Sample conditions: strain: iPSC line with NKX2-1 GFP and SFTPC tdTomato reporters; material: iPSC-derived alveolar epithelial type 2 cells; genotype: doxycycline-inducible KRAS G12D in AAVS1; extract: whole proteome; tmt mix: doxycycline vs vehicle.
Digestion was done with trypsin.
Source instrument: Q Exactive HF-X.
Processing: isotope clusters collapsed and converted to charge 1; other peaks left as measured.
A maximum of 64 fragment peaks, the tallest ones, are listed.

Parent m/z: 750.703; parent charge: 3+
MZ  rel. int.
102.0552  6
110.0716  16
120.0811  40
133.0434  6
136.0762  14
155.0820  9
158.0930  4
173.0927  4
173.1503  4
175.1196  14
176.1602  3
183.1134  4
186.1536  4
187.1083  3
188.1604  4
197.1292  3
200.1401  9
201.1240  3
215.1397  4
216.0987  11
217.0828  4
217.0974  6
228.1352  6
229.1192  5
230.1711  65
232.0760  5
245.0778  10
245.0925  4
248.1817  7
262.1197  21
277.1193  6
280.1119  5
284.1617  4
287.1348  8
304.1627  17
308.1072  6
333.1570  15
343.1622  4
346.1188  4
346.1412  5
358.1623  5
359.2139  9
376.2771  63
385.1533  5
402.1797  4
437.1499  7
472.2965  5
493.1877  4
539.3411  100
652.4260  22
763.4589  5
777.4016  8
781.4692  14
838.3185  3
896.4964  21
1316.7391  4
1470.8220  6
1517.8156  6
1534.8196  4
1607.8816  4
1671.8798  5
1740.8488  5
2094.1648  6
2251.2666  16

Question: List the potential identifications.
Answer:
1. FNAC(+57.02)FESVATNIDEIYK(+229.16) 99%

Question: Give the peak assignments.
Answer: 376.2771 is y1, 539.3411 is y2, 652.4260 is y3, 781.4692 is y4, 896.4964 is y5, 262.1197 is b2, 333.1570 is b3, 493.1877 is b4, 763.4589 is y4-H2O, 245.0925 is b2-NH3, 838.3185 is b7-H2O, 155.0820 is int(AT-H2O), 173.0927 is int(AT), 187.1083 is int(SV), 200.1401 is int(NI-CO), 201.1240 is int(ID-CO), 216.0987 is int(TN), 217.0828 is int(ES), 228.1352 is int(NI), 229.1192 is int(ID), 232.0760 is int(AC(+57.02)), 245.0778 is int(DE), 277.1193 is int(FE), 280.1119 is int(C(+57.02)F-CO), 287.1348 is int(ATN), 308.1072 is int(C(+57.02)F), 343.1622 is int(NID), 346.1188 is int(NAC(+57.02)), 358.1623 is int(IDE), 437.1499 is int(C(+57.02)FE), 102.0552 is E immonium, 120.0811 is F immonium, 133.0434 is C(cam) immonium, 136.0762 is Y immonium, 230.1711 is intact tag

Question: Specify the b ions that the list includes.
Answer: b2, b3 and b4.

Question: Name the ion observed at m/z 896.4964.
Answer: m/z 896.4964 is labelled y5, which refers to the last 5 residues (DEIYK), charge 1+.